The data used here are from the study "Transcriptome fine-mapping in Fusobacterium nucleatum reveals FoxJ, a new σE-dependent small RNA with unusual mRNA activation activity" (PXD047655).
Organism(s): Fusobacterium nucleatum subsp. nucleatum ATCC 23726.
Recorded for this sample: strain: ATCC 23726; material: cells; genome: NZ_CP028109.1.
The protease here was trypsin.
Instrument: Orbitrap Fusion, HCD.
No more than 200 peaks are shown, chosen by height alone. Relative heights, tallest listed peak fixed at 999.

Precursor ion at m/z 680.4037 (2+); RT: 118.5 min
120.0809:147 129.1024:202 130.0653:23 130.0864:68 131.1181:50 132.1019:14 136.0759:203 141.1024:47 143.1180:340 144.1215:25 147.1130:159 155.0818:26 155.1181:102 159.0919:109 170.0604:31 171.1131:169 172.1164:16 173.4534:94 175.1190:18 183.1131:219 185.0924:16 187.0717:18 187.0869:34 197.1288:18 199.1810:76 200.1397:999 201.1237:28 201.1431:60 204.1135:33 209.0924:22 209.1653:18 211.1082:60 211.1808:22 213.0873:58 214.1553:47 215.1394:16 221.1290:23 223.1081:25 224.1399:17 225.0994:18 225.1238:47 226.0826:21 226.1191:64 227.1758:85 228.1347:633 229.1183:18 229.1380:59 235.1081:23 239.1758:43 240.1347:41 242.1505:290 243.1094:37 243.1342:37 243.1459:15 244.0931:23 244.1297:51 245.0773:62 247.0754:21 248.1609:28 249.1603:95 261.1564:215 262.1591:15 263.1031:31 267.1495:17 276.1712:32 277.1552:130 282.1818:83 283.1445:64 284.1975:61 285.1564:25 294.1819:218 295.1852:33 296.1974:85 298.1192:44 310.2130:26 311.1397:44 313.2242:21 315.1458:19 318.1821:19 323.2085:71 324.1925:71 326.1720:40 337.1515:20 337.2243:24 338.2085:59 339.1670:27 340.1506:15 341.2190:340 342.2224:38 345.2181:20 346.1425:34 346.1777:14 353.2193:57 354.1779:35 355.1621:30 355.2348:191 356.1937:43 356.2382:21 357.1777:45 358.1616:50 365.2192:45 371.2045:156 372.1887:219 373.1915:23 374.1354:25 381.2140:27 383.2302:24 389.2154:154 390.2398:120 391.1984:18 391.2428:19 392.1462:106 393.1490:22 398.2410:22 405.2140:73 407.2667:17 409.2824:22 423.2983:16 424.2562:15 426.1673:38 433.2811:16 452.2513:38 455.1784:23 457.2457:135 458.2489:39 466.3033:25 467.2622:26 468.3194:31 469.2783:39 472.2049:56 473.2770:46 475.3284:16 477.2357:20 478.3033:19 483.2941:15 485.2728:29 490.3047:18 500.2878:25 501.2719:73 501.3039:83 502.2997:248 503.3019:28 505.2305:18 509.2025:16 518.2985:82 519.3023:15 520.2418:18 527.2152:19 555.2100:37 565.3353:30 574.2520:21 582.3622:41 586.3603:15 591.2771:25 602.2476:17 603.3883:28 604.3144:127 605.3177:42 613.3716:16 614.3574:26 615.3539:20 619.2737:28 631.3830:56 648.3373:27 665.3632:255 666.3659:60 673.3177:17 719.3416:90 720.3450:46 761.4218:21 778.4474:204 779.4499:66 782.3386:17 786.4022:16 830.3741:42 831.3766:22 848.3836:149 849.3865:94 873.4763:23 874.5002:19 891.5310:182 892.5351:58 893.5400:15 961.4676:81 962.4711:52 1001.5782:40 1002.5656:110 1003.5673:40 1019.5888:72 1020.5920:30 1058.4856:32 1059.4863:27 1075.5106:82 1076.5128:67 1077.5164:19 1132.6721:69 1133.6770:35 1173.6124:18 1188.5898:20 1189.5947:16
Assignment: NLLQLLYLQNK, 0.99
PTMs: none; Chemical formula: C63H106N16O17; Matched intensity: 54%; Bond coverage: 9 of 10; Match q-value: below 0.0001; Protein: Tetratricopeptide repeat protein (HMPREF0397_0523, D5RBD8); Residues: 100-110; Order not shown by the fragments: N1-L2
Fragment annotation: 129.1024 (y(1)-H2O), 130.0864 (y(1)-NH3), 136.0759 (immonium Y), 147.1130 (y(1)), 199.1810 (int(LL-CO)), 200.1397 (a(2)), 201.1431 (a(2) 13C), 211.1082 (b(2)-NH3), 214.1553 (int(LQ-CO)), 227.1758 (int(LL)), 228.1347 (b(2)), 229.1380 (b(2) 13C), 242.1505 (int(LQ)), 243.1094 (int(QN)), 243.1459 (y(2)-H2O), 244.1297 (y(2)-NH3), 249.1603 (int(LY-CO)), 261.1564 (y(2)), 262.1591 (y(2) 13C), 277.1552 (int(LY)), 313.2242 (a(3)), 323.2085 (b(3)-H2O), 324.1925 (b(3)-NH3), 341.2190 (b(3)), 342.2224 (b(3) 13C), 355.2348 (int(LLQ)), 356.1937 (int(LQN)), 356.2382 (int(LLQ) 13C), 371.2045 (y(3)-H2O), 372.1887 (y(3)-NH3), 373.1915 (y(3)-NH3 13C), 381.2140 (y(6)-NH3²⁺), 389.2154 (y(3)), 390.2398 (int(LLY)), 391.2428 (int(LLY) 13C), 405.2140 (int(YLQ)), 452.2513 (b(4)-NH3), 468.3194 (int(LLQL)), 469.2783 (b(4)), 485.2728 (y(4)-NH3), 502.2997 (y(4)), 503.3019 (y(4) 13C), 518.2985 (int(QLLY)), 519.3023 (int(QLLY) 13C), 565.3353 (b(5)-NH3), 582.3622 (b(5)), 648.3373 (y(5)-NH3), 665.3632 (y(5)), 666.3659 (y(5) 13C), 761.4218 (y(6)-NH3), 778.4474 (y(6)), 779.4499 (y(6) 13C), 874.5002 (y(7)-NH3), 891.5310 (y(7)), 892.5351 (y(7) 13C), 893.5400 (y(7) 13C2), 1002.5656 (y(8)-NH3), 1003.5673 (y(8)-NH3 13C), 1019.5888 (y(8)), 1020.5920 (y(8) 13C), 1132.6721 (y(9)), 1133.6770 (y(9) 13C)
Looks chimeric with: GLLNIEDFYFK [z=2] - 171.1131 (b(2)), 284.1975 (b(3)), 294.1819 (y(2)), 398.2410 (b(4)), 457.2457 (y(3)), 604.3144 (y(4)), 719.3416 (y(5)), 848.3836 (y(6)), 961.4676 (y(7)), 1075.5106 (y(8)), 1188.5898 (y(9))